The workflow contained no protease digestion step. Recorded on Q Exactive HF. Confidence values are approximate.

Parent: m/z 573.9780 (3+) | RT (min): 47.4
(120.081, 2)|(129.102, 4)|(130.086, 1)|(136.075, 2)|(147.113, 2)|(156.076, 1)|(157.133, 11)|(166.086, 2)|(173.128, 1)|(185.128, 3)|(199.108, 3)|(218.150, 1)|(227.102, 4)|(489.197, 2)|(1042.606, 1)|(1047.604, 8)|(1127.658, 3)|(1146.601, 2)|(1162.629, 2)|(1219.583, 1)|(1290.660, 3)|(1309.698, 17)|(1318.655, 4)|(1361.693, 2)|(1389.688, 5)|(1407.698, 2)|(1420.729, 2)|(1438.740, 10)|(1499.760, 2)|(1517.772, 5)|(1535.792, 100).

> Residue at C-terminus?
The residue is lysine (K).

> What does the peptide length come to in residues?
It contains 15 residues.

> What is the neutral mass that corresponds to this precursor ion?
M = (m/z − 1.00728) × 3 = 1718.912 Da.

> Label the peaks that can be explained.
147.113 = y1, 218.150 = y2, 1047.604 = y9, 1162.629 = y10, 1309.698 = y11, 1438.740 = y12, 1535.792 = y13, 185.128 = b2, 129.102 = y1-18, 130.086 = y1-17, 1420.729 = y12-18, 1517.772 = y13-18, 157.133 = a2, 199.108 = int PE-28, 227.102 = int PE, 489.197 = int PEFD, 120.081 = imm(F)

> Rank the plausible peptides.
ALPEFDGKRFQNVAK
Confidence: 99%

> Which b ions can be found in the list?
b2.

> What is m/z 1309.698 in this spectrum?
The signal at m/z 1309.698 is annotated y11: the last 11 residues (FDGKRFQNVAK), charge 1+.

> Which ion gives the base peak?
m/z 1535.792: y13, the last 13 residues (PEFDGKRFQNVAK), charge 1+.

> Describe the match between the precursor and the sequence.
The deviation from the calculated m/z of 573.9774 is +1.0 ppm.